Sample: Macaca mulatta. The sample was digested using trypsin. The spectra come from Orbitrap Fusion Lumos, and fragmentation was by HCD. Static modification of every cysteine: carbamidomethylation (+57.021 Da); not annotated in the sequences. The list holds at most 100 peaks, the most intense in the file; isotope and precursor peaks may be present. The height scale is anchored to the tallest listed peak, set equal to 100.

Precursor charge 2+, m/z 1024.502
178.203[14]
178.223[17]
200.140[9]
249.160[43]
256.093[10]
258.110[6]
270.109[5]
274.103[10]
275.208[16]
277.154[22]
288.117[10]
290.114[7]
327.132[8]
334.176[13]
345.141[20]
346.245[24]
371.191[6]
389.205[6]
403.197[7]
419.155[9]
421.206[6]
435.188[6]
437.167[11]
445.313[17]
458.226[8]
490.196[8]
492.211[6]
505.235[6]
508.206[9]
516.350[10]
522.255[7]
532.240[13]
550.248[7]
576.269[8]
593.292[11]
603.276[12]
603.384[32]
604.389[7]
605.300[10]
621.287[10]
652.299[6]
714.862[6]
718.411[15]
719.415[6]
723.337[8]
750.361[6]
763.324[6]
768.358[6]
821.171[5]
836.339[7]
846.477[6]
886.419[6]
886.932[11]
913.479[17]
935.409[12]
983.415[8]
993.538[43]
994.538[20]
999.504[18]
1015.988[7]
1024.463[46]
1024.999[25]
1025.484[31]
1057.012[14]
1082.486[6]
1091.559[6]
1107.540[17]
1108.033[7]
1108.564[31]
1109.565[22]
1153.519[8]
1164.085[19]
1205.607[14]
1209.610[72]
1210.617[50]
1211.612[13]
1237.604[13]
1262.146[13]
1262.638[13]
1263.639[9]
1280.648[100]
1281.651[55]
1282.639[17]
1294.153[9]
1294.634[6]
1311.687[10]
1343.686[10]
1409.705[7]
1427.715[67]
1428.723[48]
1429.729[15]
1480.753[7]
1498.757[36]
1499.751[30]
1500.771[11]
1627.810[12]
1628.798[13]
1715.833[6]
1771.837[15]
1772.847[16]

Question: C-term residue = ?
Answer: That is lysine (K).

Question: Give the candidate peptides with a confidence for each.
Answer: LYGSEAFATDFQDSAVAKK
Confidence in the match: 99%

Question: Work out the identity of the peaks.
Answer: 200.140 = int(AK), 249.160 = a2, 256.093 = int(GSE-H2O), 270.109 = int(SEA-H2O), 274.103 = int(GSE), 275.208 = y2, 277.154 = b2, 288.117 = int(SEA), 334.176 = b3, 345.141 = int(GSEA), 346.245 = y3, 403.197 = b4-H2O, 421.206 = b4, 435.188 = int(SEAF), 437.167 = int(YGSE), 445.313 = y4, 492.211 = int(TDFQ), 516.350 = y5, 522.255 = a5, 532.240 = b5-H2O, 550.248 = b5, 593.292 = a6, 603.276 = b6-H2O, 603.384 = y6, 604.389 = y6 iso1, 621.287 = b6, 718.411 = y7, 719.415 = y7 iso1, 768.358 = b7, 846.477 = y8, 886.419 = y17++, 993.538 = y9, 994.538 = y9 iso1, 1015.988 = precursor-NH3++, 1108.564 = y10, 1109.565 = y10 iso1, 1209.610 = y11, 1210.617 = y11 iso1, 1211.612 = y11 iso2, 1280.648 = y12, 1281.651 = y12 iso1, 1409.705 = y13-H2O, 1427.715 = y13, 1428.723 = y13 iso1, 1429.729 = y13 iso2, 1480.753 = y14-H2O, 1498.757 = y14, 1499.751 = y14 iso1, 1627.810 = y15, 1771.837 = y17, 1772.847 = y17 iso1

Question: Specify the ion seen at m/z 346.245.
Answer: At m/z 346.245: y3, corresponding to the last 3 residues (AKK), charge 1+.

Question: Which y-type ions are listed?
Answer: y2, y3, y4, y5, y6, y7, y8, y9, y10, y11, y12, y13, y14, y15 and y17.